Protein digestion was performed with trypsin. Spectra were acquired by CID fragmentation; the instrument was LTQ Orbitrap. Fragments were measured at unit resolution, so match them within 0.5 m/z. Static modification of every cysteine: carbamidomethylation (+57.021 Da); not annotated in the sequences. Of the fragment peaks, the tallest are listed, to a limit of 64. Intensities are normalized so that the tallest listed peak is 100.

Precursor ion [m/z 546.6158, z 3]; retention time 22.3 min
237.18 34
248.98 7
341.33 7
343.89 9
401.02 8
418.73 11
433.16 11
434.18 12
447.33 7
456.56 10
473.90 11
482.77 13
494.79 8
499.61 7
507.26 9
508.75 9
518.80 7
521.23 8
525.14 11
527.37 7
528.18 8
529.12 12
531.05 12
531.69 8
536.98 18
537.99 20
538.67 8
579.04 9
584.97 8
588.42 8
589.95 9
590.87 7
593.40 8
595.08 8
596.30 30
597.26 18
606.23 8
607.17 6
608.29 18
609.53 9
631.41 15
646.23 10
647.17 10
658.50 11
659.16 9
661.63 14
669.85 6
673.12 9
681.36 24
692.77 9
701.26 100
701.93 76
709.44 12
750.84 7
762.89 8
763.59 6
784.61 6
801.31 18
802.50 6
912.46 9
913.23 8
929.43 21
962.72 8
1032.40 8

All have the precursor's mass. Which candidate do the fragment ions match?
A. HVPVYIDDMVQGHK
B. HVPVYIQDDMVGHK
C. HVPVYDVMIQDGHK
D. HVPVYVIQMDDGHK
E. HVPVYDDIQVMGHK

HVPVYIQDDMVGHK, listed as B. Ion matches (b and y): 9 for A, 12 for B, 8 for C, 8 for D and 6 for E.

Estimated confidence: very likely, 90%
Annotation: 237.18 [b2]; 341.33 [y3]; 343.89 [y6^2]; 433.16 [b4]; 596.30 [b5]; 701.26 [y12^2]; 709.44 [b6]; 750.84 [y13^2]; 801.31 [y7]; 802.50 [y7 iso1]; 929.43 [y8]